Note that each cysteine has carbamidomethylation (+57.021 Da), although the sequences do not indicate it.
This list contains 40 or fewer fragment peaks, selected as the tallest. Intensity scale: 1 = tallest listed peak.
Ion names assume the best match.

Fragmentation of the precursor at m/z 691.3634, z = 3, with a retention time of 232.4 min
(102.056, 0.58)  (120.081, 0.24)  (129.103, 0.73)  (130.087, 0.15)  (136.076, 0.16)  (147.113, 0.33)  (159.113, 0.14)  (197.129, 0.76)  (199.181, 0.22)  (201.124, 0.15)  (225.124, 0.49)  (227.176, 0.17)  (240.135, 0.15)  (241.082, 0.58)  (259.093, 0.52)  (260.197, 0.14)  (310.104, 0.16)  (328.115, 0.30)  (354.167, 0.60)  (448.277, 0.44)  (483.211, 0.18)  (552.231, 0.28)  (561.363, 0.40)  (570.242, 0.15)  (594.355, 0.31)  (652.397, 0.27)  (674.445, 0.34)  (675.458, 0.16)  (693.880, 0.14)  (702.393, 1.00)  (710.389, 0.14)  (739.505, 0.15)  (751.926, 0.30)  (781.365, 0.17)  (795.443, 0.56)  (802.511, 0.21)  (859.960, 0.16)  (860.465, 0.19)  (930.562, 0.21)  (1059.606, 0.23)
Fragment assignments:
147.113  y1
260.197  y2
448.277  y4
561.363  y5
674.445  y6
802.511  y7
930.562  y8
1059.606  y9
594.355  y10^2
702.393  y12^2
751.926  y13^2
795.443  y14^2
859.960  y15^2
225.124  b2
354.167  b3
483.211  b4
570.242  b5
129.103  y1-H2O
130.087  y1-NH3
693.880  y12-NH3^2
552.231  b5-H2O
197.129  a2
199.181  LL-CO internal
201.124  LS internal
227.176  LL internal
241.082  EE-H2O internal
259.093  EE internal
102.056  imm E
860.465  y15^2 isotope
First choice: [Gln->pyro-Glu]-QLEESVSEKEQQLLSTLK
Estimated confidence: secure, 99%
Modifications: cyclisation to pyroglutamate on the N-terminus
Formula: C89H150N22O34
Error: -0.1 ppm
Cleavages seen: 14 of 17
Protein match: Chromosome-associated kinesin KIF4A (KIF4A, O95239)

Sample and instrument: The sample comes from Homo sapiens. Sample conditions: material: cell line; strain: PEO1. Proteolysis: trypsin. Fragmentation by HCD.